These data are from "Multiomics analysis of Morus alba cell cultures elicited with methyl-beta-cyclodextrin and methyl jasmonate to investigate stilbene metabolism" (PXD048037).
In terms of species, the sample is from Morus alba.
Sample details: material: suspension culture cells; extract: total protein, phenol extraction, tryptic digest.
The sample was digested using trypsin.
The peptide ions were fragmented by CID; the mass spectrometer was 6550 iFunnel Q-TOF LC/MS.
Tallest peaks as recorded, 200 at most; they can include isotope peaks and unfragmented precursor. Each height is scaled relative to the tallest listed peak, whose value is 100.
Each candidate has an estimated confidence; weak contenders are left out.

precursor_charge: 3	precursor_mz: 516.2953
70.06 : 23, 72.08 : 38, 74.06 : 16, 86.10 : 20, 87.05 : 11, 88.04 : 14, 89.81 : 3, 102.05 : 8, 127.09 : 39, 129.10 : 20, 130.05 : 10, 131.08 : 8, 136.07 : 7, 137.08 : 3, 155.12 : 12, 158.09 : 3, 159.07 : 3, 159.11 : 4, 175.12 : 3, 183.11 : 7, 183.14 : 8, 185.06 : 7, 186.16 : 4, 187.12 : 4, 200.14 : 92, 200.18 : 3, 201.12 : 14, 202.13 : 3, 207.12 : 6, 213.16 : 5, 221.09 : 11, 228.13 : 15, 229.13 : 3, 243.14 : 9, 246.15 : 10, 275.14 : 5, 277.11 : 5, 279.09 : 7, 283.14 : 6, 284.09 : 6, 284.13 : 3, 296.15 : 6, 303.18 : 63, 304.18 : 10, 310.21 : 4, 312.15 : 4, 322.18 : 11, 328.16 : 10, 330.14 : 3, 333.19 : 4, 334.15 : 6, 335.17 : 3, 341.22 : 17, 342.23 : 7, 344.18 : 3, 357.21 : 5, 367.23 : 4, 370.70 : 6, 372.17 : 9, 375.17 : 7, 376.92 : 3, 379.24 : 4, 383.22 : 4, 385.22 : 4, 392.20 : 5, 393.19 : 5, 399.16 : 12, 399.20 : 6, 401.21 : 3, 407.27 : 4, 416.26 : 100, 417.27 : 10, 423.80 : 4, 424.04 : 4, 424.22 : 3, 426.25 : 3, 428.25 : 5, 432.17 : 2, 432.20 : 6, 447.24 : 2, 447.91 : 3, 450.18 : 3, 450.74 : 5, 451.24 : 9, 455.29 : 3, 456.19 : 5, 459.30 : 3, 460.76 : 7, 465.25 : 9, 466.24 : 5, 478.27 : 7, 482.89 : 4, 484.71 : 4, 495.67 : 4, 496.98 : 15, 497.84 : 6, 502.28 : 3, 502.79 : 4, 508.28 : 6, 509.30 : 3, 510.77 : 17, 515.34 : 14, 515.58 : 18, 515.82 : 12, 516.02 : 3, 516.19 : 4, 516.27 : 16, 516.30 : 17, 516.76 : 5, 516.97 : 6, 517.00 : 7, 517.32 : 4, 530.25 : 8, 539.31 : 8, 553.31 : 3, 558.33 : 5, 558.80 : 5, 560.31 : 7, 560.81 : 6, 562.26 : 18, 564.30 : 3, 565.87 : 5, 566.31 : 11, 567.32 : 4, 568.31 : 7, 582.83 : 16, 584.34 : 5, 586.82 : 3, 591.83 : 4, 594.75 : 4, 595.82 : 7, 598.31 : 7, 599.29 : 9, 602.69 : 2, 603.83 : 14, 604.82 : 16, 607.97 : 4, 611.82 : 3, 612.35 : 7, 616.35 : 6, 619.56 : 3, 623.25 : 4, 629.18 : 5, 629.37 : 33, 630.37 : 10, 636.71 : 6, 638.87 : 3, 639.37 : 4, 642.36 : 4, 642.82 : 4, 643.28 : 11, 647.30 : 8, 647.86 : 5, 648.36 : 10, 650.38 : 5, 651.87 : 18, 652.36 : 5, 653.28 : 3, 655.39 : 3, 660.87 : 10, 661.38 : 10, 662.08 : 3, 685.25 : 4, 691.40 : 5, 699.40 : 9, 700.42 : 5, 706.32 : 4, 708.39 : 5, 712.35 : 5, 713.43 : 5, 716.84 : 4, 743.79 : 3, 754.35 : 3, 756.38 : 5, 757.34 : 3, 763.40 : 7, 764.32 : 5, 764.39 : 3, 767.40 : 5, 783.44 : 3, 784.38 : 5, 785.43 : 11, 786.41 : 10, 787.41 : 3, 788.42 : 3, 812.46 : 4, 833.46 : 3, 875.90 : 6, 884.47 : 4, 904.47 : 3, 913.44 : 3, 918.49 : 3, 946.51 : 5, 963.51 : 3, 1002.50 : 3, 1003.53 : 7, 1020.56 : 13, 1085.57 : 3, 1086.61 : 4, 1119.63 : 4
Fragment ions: 175.12 = y1 | 246.15 = y2 | 303.18 = y3 | 416.26 = y4 | 629.37 = y6 | 1020.56 = y9 | 510.77 = y9++ | 1119.63 = y10 | 560.31 = y10++ | 603.83 = y11++ | 228.13 = b2 | 341.22 = b3 | 428.25 = b4 | 584.34 = b6 | 918.49 = b8 | 566.31 = b10++ | 158.09 = y1-NH3 | 229.13 = y2-NH3 | 612.35 = y6-NH3 | 783.44 = y7-NH3 | 946.51 = y8-NH3 | 1003.53 = y9-NH3 | 651.87 = y12-NH3++ | 708.39 = y13-NH3++ | 509.30 = b5-H2O | 451.24 = b8-NH3++ | 642.36 = b12-H2O++ | 200.14 = a2 | 357.21 = int(LSVG) | 385.22 = int(K(carb)NV) | 72.08 = immonium V | 86.10 = immonium L/I | 560.81 = y10++ iso1 | 630.37 = y6 iso1
Candidate: NLLSVGYK(carb)NVIGAR [speculative]
Observed mass: 1545.864 Da